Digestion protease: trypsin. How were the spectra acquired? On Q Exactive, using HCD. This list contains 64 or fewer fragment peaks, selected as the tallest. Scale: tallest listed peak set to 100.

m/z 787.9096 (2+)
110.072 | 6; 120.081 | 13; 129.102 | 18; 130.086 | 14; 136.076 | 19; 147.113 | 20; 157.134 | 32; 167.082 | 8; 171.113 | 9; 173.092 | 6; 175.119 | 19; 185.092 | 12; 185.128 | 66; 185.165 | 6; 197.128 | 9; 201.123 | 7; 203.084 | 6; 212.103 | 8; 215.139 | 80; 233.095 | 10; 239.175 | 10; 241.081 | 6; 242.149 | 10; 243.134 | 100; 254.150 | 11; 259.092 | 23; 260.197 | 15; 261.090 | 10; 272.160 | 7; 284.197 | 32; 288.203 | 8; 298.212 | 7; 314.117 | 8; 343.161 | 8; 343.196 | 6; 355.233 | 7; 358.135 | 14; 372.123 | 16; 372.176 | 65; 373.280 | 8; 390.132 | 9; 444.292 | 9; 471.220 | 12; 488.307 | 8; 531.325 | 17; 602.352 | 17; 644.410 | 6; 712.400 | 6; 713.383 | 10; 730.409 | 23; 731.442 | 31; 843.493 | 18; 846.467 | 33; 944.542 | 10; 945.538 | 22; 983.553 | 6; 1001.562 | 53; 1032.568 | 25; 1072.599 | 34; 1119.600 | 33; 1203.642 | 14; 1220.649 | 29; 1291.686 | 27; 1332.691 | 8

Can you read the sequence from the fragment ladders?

For precursor m/z 787.9096 and charge 2+: neutral mass 1573.805 Da.

In the y series, reading runs from the C-terminus and begins at water plus a proton (19.018):
y1 147.113: +128.095 = K
y2 260.197: +113.084 = L/I
y3 373.280: +113.083 = L/I
y4 488.307: +115.027 = D
y5 602.352: +114.045 = N
y6 730.409: +128.057 = Q
y7 843.493: +113.084 = L/I
y8 944.542: +101.049 = T
y9 1001.562: +57.020 = G
y10 1072.599: +71.037 = A
y11 1203.642: +131.043 = M
y12 1332.691: +129.049 = E
Going from the last y ion to the whole peptide (MH+): 242.12 = perhaps E + L/I, or K + N, or N + Q (order unknown)

The b ions, taken from the N-terminus, build up from a proton (1.007):
b2 243.134: +242.127 = perhaps E + L/I, or K + N (order unknown)
b3 372.176: +129.042 = E

Reading, N- to C-terminus: <gap 242.127>EMAGTLQNDLLK (unresolved stretches are given as masses). Leu and Ile weigh the same, so both are written L.

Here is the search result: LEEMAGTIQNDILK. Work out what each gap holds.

The gap of 242.127 is LE, calculated 242.127.
Whole peptide: calculated 1573.802 Da, measured 1573.805.

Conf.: almost certain
Peak annotations: 243.134 is b2+ | 215.139 is a2+ | 372.176 is b3+ | 1001.562 is y9+ | 1072.599 is y10+ | 730.409 is y6+ | 259.092 is int. EE | 147.113 is y1+ | 129.102 is y1-H2O+ | 843.493 is y7+ | 602.352 is y5+ | 372.123 is int. EEM-H2O | 260.197 is y2+ | 130.086 is y1-NH3+ | 358.135 is int. QND | 1203.642 is y11+ | 471.220 is int. IQND | 254.150 is int. GTI-H2O | 713.383 is y6-NH3+ | 944.542 is y8+ | 233.095 is int. EM-CO | 261.090 is int. EM | 242.149 is int. IQ | 390.132 is int. EEM | 488.307 is y4+ | 373.280 is y3+ | 343.161 is int. NDI | 1332.691 is y12+ | 272.160 is int. GTI | 241.081 is int. EE-H2O | 343.196 is int. TIQ | 983.553 is y9-H2O+ | 203.084 is int. MA | 712.400 is y6-H2O+